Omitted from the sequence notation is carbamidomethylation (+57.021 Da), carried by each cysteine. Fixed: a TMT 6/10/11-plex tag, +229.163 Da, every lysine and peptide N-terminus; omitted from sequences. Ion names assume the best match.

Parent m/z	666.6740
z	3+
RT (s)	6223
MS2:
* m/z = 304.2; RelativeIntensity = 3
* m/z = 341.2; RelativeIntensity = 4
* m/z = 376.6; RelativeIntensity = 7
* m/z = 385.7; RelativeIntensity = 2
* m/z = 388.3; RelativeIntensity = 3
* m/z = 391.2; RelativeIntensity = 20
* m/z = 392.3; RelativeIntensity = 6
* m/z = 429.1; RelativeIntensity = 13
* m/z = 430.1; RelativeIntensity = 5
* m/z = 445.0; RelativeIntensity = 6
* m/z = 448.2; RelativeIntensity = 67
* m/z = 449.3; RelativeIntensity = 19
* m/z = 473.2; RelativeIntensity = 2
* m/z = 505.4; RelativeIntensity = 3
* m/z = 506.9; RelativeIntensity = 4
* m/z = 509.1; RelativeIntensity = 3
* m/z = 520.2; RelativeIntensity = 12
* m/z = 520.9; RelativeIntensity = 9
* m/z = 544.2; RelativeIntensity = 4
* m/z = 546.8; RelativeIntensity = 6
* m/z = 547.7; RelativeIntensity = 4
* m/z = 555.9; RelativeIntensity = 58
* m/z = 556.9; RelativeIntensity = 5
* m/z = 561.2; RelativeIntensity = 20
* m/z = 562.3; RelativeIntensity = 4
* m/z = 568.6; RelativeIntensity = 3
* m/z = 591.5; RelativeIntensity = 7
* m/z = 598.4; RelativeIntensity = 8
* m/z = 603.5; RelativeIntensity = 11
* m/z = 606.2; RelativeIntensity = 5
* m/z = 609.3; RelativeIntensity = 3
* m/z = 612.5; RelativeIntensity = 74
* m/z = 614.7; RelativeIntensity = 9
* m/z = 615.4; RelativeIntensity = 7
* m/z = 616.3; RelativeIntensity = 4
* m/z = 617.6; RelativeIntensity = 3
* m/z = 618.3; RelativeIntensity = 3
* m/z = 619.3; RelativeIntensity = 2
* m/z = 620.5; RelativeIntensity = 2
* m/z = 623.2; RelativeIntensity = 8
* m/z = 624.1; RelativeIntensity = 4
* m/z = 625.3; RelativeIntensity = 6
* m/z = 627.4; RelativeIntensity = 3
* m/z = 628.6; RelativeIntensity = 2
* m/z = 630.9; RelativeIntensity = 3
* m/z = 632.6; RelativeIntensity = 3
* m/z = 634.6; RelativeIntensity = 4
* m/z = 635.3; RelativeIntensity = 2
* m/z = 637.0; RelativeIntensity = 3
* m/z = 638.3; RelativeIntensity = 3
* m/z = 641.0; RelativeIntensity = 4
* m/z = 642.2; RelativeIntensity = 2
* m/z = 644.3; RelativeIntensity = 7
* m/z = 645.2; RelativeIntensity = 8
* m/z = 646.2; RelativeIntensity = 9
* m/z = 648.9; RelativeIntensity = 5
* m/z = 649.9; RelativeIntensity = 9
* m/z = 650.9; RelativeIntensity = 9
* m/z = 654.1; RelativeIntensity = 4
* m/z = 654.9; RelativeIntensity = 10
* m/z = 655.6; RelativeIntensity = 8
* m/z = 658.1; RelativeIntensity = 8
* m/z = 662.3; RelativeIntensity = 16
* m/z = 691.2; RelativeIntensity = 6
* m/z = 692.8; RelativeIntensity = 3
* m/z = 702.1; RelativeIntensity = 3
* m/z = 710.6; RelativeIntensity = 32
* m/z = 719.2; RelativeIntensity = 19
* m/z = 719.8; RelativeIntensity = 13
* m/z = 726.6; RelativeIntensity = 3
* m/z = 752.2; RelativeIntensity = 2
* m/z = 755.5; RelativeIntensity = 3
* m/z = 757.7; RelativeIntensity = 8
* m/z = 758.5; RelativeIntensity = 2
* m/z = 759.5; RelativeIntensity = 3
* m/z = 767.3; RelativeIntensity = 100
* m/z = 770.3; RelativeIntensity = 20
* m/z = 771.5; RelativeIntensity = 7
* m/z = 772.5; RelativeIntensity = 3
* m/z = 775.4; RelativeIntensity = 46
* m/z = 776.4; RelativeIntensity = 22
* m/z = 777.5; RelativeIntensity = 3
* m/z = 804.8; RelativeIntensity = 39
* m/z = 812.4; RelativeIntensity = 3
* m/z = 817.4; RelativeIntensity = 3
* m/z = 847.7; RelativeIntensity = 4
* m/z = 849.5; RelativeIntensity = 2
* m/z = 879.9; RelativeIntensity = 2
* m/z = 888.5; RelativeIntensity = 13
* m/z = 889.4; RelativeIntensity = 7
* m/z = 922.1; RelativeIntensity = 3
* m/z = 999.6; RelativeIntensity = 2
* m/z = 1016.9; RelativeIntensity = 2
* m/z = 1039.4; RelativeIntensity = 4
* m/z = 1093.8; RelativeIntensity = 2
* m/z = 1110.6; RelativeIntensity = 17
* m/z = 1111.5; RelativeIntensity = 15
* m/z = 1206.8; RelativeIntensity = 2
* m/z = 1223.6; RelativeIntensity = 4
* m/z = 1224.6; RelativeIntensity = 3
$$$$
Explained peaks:
391.2: y3 +SER
448.2: y4 +G
561.2: y5 +L
662.3: y6 +T
775.4: y7 +I
888.5: y8 +I
614.7: y12++
770.3: b4
1039.4: b7 +PDG
520.2: b7++
1110.6: b8 +A
555.9: b8++
1223.6: b9 +I
612.5: b9++
719.2: b11++ +IT
804.8: b13++ +LG
644.3: y6-H2O
603.5: b9-H2O++
710.6: b11-H2O++
392.3: y3 isotope
449.3: y4 isotope
562.3: y5 isotope
771.5: b4 isotope
776.4: y7 isotope
889.4: y8 isotope
1111.5: b8 isotope
1224.6: b9 isotope
Assignment: TYEM[+15.9949]PDGAIITLGSER [99%]
Chemical formula: C83[13C]4H141N20[15N]O30S
Calculated monoisotopic mass: 1996.9978 Da
Mass error: +1.2 ppm
Matched intensity: 57%
Cleavages seen: 8 of 15
Neutral mass: 1997.000 Da
Residues whose order the peaks leave open: T1-M4, P5-G7, S14-R16

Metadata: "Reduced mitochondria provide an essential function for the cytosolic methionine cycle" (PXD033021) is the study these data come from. The sample was sourced from Paratrimastix pyriformis. Recorded for this sample: material: cells; tmt channels: differential centrifugation subcellular fractions (LOPIT). The proteins were cleaved with trypsin. Instrument: Orbitrap Fusion (fragmentation by CID). The fragment scans are low resolution (about ±0.5 m/z).